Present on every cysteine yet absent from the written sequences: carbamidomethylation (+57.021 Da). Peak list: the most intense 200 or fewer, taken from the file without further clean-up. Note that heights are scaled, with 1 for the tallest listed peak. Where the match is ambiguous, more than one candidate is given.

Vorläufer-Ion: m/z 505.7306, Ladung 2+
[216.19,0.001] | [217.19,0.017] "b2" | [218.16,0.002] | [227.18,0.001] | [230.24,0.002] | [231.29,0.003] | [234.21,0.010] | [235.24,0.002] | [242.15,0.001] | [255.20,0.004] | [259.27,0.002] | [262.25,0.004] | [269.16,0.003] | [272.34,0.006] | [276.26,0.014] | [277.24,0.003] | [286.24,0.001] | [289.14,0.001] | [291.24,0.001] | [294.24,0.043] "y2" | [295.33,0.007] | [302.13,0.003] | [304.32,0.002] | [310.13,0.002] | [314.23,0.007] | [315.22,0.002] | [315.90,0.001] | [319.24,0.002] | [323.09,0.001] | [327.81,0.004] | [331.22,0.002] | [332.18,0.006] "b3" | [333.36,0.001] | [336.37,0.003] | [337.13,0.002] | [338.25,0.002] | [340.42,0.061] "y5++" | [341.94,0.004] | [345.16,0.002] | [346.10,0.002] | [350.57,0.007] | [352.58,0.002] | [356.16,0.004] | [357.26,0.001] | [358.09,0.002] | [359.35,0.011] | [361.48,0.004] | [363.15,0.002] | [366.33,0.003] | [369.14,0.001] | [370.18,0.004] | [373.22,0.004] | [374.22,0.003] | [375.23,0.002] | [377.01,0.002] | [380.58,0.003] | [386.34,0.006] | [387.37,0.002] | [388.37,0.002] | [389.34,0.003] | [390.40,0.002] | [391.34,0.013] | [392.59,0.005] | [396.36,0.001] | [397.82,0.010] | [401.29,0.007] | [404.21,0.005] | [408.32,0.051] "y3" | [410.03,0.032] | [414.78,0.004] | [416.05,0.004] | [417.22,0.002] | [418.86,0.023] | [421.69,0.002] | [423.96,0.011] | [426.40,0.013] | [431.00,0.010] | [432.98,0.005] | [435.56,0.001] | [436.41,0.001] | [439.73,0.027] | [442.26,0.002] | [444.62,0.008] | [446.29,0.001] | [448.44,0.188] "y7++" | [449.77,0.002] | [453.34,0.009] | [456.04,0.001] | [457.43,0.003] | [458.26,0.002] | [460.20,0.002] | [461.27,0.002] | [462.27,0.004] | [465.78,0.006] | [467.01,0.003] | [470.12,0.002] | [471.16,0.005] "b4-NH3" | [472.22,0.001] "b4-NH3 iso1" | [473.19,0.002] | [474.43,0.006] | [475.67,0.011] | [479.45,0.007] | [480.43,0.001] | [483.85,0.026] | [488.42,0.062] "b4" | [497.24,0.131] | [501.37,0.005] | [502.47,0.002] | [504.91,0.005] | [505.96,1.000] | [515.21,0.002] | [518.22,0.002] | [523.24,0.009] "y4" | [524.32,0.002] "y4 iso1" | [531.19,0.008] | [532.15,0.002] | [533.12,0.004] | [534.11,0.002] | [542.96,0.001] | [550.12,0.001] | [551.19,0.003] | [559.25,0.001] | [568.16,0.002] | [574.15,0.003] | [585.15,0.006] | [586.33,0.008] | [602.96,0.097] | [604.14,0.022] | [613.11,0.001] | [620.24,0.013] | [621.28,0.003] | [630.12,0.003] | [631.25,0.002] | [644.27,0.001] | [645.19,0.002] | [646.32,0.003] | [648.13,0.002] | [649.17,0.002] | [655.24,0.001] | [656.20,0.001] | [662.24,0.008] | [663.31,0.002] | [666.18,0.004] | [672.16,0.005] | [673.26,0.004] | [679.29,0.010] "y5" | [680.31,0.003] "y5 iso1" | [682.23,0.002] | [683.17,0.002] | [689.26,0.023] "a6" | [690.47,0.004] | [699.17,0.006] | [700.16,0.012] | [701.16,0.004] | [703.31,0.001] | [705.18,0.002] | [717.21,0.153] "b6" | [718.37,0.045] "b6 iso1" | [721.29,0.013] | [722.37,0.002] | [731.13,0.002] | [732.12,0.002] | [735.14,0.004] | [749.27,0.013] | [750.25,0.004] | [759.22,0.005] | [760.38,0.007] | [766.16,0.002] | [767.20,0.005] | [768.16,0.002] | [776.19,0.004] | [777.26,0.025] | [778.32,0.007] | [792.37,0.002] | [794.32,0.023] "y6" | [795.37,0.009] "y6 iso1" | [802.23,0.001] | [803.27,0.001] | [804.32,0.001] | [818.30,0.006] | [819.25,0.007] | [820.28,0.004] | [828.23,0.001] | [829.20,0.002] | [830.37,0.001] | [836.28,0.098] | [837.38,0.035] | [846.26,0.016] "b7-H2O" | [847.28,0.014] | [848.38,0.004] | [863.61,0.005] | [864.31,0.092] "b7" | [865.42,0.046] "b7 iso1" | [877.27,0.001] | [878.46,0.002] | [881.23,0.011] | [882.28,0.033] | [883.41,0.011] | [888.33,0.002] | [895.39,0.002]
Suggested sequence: DTDRDNFK
Probability: 99%
Modified residues: none; Chemical formula: C41H63N13O17; Monoisotopic mass: 1009.4465 Da; Cleavages seen: 7 of 7; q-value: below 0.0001; Source protein: ATP-dependent Clp protease proteolytic subunit (clpP, P80244); Protein positions: 168-175; Residues whose order the peaks leave open: none

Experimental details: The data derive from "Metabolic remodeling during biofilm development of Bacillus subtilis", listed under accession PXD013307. Sample origin: Bacillus subtilis subsp. subtilis NCIB 3610 = ATCC 6051 = DSM 10. Sample conditions: strain: NCIB 3610; material: pellicle biofilm cells; time: 32 h. Digestion enzyme: trypsin. Fragment ions were generated by HCD. Fragment tolerance: 0.5 m/z.